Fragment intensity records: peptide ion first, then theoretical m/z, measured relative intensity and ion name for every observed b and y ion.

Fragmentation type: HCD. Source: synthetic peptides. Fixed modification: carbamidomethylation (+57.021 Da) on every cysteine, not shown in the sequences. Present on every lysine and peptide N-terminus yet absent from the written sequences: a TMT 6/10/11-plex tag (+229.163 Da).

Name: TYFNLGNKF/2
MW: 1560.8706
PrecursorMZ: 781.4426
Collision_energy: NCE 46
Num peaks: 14
331.218 100 b1
494.281 74 b2
523.344 23 y2
637.387 11 y3
641.350 52 b3
694.409 35 y4
755.393 70 b4
807.493 18 y5
868.477 11 b5
921.536 8 y6
925.498 9 b6
1039.541 6 b7
1068.604 3 y7
1231.667 3 y8

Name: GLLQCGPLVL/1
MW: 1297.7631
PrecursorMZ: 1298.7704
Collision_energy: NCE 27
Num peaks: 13
287.192 2 b1
400.276 10 b2
441.307 2 y4
513.360 19 b3
641.418 41 b4
658.359 2 y6
786.418 4 y7
801.449 36 b5
858.471 30 b6
899.502 2 y8
955.523 2 b7
1068.607 33 b8
1167.676 100 b9

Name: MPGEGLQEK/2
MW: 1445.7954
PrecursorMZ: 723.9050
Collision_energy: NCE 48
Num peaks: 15
361.211 100 b1
376.276 68 y1
458.263 4 b2
505.318 29 y2
515.285 8 b3
633.377 18 y3
644.328 10 b4
701.349 10 b5
746.461 4 y4
803.482 10 y5
814.433 3 b6
932.525 3 y6
942.492 2 b7
989.547 5 y7
1086.599 10 y8

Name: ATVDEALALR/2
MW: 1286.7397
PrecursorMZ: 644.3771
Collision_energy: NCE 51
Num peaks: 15
175.119 100 y1
288.203 13 y2
301.207 68 b1
359.240 11 y3
402.255 22 b2
472.324 11 y4
501.323 28 b3
543.361 29 y5
616.350 98 b4
672.404 45 y6
745.393 98 b5
787.431 8 y7
816.430 66 b6
929.514 12 b7
987.547 8 y9

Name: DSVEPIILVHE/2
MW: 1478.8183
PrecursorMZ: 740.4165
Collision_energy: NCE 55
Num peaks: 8
148.060 1 y1
285.119 32 y2
345.197 62 b1
432.229 100 b2
531.298 60 b3
660.340 99 b4
757.393 28 b5
870.477 6 b6

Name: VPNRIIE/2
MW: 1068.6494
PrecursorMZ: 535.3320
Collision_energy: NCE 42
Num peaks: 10
148.060 7 y1
261.145 9 y2
329.239 100 b1
348.721 62 b4(2+)
405.263 12 b5(2+)
461.805 7 b6(2+)
530.330 4 y4
540.334 11 b3
644.373 2 y5
741.425 62 y6

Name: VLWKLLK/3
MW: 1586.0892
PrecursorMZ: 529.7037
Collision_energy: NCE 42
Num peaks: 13
329.239 74 b1
376.276 100 y1
442.323 51 b2
480.355 27 y4(2+)
489.360 63 y2
493.334 17 b4(2+)
549.876 28 b5(2+)
573.394 46 y5(2+)
602.444 53 y3
606.418 17 b6(2+)
628.402 24 b3
629.936 70 y6(2+)
959.702 9 y4

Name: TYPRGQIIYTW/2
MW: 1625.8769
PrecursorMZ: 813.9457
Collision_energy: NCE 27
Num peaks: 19
205.097 18 y1
306.145 27 y2
331.218 10 b1
466.761 3 b6(2+)
469.208 6 y3
494.281 10 b2
523.303 12 b7(2+)
579.845 39 b8(2+)
661.377 71 b9(2+)
711.901 100 b10(2+)
747.435 4 b4
804.457 7 b5
932.515 3 b6
1045.599 10 b7
1133.610 13 y9
1158.683 26 b8
1296.674 11 y10
1321.747 24 b9
1422.794 8 b10